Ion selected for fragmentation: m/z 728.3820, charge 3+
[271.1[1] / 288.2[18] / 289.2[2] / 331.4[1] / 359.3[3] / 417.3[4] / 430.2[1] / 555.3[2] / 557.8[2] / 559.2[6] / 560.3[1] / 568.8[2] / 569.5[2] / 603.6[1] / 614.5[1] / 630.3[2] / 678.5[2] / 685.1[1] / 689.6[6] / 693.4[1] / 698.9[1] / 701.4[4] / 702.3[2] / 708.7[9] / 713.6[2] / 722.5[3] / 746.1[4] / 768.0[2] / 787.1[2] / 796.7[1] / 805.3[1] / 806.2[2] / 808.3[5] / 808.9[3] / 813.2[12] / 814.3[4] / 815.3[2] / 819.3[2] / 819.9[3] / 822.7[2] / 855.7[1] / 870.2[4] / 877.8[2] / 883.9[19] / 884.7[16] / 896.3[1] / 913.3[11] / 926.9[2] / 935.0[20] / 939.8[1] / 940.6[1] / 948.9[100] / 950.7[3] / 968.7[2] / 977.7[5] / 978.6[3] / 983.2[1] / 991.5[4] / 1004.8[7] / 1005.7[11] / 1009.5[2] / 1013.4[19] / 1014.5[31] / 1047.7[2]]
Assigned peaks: no assignments
Leading candidate: unassigned
Observed mass: 2182.124 Da

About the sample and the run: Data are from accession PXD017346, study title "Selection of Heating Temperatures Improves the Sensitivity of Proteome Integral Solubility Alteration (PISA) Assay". The sample was prepared from Homo sapiens. The protease used was trypsin. Peptides were fragmented with CID and the spectra were recorded on Orbitrap Fusion. MS2 resolution: low (0.5 m/z tolerance).